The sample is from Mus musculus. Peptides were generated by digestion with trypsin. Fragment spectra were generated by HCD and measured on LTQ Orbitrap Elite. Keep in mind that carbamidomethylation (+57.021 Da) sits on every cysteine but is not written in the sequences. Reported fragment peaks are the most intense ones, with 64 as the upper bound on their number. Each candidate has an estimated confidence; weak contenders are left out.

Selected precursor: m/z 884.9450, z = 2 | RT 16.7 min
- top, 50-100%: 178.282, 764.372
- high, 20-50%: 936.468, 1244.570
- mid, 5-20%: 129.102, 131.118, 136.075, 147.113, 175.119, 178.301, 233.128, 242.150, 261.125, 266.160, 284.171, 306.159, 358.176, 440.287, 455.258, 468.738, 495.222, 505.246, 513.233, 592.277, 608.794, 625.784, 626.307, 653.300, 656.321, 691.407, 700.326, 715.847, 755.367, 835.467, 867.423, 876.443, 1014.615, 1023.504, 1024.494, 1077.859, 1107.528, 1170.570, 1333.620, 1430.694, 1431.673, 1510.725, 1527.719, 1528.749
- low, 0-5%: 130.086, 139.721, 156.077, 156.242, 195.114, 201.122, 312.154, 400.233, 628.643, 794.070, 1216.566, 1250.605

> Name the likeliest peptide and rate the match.
LQPPYFSPPSSFHHK
Confidence in the match: 99%
Competing matches: none

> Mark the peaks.
y1-H2O 129.102 | y1-NH3 130.086 | immonium Y 136.075 | y1 147.113 | int PP 195.114 | int PY-CO 233.128 | b2 242.150 | int PY 261.125 | y2-H2O 266.160 | y2 284.171 | int PPY 358.176 | y8^2 468.738 | int PYFS 495.222 | int PPYF 505.246 | int PPYFS 592.277 | int PPSSFH 653.300 | y12^2 715.847 | y13-H2O^2 755.367 | y13^2 764.372 | y8 936.468 | y9 1023.504 | y10 1170.570 | y11 1333.620 | y12 1430.694

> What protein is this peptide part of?
Protein chibby homolog 2 (Cby2, Q32MG2), residues 141 to 155.

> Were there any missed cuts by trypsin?
No, none.

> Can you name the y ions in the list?
y1, y2, y8, y9, y10, y11, y12 and y13.

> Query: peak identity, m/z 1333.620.
The peak at m/z 1333.620 belongs to y11, i.e. the last 11 residues (YFSPPSSFHHK), charge 1+.